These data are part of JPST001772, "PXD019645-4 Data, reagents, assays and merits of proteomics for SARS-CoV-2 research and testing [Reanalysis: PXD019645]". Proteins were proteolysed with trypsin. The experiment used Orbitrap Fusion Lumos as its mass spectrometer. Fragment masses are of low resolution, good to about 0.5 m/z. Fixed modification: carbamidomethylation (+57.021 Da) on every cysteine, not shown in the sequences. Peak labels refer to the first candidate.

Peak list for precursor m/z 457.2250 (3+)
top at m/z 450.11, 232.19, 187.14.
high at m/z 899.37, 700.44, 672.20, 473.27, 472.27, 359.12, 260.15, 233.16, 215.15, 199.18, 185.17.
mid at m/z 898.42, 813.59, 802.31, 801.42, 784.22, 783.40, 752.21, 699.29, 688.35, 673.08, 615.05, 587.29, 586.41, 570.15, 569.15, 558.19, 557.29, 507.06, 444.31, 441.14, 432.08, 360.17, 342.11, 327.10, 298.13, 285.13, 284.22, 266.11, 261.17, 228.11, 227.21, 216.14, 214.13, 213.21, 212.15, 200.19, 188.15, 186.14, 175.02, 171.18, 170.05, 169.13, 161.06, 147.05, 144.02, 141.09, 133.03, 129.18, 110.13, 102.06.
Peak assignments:
y1 +K	147.05
y2 +H	284.22
y4 +LC	557.29
y5 +D	672.20
y6 +E	801.42
y7 +P	898.42
y7++	450.11
b2 +CV	260.15
b3 +V	359.12
b4 +L	472.27
b7 +PED	813.59
y6-H2O	783.40
a1	133.03
a2	232.19
y3 or a4	444.31
imm. H	110.13
b3 iso1	360.17
Proposed sequence: CVVLPEDLCHK
Estimated probability: 99%
Modifications: only the fixed ones; Formula: C58H96N16O18S2; Error: +0.1 ppm; Backbone bonds with an ion: 8 of 10; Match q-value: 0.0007; Precursor neutral mass: 1368.653 Da; Order not shown by the fragments: C1-V2, L8-C9